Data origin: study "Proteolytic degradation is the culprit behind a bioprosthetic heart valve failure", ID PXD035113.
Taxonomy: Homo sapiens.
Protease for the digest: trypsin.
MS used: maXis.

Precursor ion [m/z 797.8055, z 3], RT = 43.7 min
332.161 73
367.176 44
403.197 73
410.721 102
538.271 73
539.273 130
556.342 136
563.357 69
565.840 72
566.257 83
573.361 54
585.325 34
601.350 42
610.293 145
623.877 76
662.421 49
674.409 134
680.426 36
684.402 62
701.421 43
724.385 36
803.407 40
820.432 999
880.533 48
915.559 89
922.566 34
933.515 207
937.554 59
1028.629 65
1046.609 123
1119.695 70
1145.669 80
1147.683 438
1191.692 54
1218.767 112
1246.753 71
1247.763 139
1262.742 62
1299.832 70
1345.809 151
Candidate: KSQLVQPVGPLVVLLPLAGGYSR
Probability correct: 90%
Formula: C111H187N29O29 | Calculated mass: 2390.4050 Da | Bond coverage: 10 of 22 | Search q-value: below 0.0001 | Protein's organism: Homo sapiens | Neutral mass: 2390.395 Da
What each peak is: 820.432 is y8 | 1147.683 is b11 | 933.515 is y9 | 1345.809 is b13 | 610.293 is y6 | 556.342 is b5 | 1046.609 is y10 | 410.721 is y8^2 | 1145.669 is y11 | 623.877 is b12^2 | 565.840 is b11-17^2 | 1246.753 is b12 | 1119.695 is a11 | 563.357 is internal PVGPLV | 684.402 is b6 | 937.554 is b9 | 880.533 is b8 | 803.407 is y8-17